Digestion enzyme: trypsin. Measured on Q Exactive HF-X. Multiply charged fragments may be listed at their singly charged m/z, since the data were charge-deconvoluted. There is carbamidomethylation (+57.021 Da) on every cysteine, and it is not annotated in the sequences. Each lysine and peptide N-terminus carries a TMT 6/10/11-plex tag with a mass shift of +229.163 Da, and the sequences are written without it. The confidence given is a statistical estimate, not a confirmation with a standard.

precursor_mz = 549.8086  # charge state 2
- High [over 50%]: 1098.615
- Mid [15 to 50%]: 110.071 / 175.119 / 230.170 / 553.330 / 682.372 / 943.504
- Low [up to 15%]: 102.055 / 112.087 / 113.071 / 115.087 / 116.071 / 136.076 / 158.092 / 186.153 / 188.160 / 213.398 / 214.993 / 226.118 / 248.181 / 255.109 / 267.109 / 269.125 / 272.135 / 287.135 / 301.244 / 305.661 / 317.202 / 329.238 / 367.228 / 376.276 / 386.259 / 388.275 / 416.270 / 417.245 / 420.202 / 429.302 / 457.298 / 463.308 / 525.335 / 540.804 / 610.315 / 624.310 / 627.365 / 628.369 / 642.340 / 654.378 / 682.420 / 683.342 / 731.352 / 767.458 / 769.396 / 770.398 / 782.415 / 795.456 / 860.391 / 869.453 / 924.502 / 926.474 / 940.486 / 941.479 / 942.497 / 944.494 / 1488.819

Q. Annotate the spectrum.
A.
102.055,immonium E
110.071,immonium H
112.087,immonium R-17
158.092,y(1)-17
175.119,y(1)
230.170,whole tag
287.135,y(2)-17
317.202,b(1)
388.275,a(2)
416.270,b(2)
417.245,y(3)
525.335,a(3)
540.804,p-18^2
553.330,b(3)
654.378,a(4)
682.372,b(4)
683.342,y(5)
767.458,a(5)
782.415,y(6)
795.456,b(5)
924.502,b(6)
1098.615,p

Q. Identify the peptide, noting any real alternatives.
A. SVHELER [very strong, 98%]

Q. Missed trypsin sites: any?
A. Missed sites: 0.